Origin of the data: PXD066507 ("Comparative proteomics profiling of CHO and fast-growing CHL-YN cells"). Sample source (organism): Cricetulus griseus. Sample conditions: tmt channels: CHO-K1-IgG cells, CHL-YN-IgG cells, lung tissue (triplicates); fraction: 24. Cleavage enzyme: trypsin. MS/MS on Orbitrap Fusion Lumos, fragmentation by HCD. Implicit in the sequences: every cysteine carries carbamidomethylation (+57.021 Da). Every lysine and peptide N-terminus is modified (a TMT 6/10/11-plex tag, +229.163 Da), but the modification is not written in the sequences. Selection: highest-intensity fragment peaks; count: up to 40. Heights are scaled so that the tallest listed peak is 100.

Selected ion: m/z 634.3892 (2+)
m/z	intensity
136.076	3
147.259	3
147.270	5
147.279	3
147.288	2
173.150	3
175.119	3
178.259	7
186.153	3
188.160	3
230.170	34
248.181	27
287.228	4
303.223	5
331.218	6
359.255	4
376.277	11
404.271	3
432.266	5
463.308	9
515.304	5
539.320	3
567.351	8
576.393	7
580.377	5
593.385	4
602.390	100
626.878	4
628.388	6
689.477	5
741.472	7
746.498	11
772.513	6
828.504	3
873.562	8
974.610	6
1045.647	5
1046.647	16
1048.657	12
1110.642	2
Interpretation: TTM[+15.9949]LLSK, 0.99
PTMs: oxidation on M3
Elemental formula: C50[13C]8H104N10[15N]2O16S
Monoisotopic mass: 1266.7623 Da
Precursor mass error: +1.2 ppm
Cleavages seen: 6 of 6
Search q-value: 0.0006
Taxon: Cricetulus griseus
Precursor neutral mass: 1266.764 Da
Annotation: 230.170 intact tag, 303.223 a1, 331.218 b1, 376.277 y1, 404.271 a2, 432.266 b2, 463.308 y2, 515.304 b3-CH4SO, 576.393 y3, 602.390 parent-CH4SO(2+), 628.388 b4-CH4SO, 689.477 y4, 741.472 b5-CH4SO, 772.513 y5-CH4SO, 828.504 b6-CH4SO, 873.562 y6-CH4SO